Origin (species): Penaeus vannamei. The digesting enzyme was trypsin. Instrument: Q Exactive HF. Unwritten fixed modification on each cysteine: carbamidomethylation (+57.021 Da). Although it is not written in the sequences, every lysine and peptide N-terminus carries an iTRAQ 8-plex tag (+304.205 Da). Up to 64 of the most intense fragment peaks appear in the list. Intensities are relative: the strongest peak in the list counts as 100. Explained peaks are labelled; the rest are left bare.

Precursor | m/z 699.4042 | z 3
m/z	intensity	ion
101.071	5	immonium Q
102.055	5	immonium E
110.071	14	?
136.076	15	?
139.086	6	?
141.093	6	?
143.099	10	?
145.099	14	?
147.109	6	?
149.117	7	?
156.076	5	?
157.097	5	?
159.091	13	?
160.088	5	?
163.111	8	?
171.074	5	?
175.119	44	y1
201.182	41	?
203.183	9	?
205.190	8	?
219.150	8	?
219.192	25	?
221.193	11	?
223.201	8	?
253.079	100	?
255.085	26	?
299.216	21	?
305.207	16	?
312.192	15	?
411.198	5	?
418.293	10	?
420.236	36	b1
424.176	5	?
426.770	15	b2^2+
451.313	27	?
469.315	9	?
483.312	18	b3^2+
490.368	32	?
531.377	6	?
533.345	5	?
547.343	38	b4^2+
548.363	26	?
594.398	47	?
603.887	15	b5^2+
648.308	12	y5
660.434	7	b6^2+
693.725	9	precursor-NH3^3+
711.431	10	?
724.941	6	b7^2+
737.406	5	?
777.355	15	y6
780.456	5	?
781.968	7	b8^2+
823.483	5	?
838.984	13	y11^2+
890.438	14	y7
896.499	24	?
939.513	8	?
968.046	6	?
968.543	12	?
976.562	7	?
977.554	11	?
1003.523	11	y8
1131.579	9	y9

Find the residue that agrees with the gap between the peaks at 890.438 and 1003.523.
Between the peaks lies a gap of 113.085, matching leucine or isoleucine (L/I), for which the residue mass is 113.084.

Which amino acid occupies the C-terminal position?
Arginine [R].

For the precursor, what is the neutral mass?
The value is 2095.191 Da, the product of (m/z − 1.00728) and 3.

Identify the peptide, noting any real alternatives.
DKIQLIENMLDR (confidence 0.99)

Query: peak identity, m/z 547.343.
m/z 547.343 is due to b4^2+, that is, the first 4 residues (DKIQ), charge 2+.

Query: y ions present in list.
y1, y5, y6, y7, y8, y9 and y11.

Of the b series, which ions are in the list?
b1, b2, b3, b4, b5, b6, b7 and b8.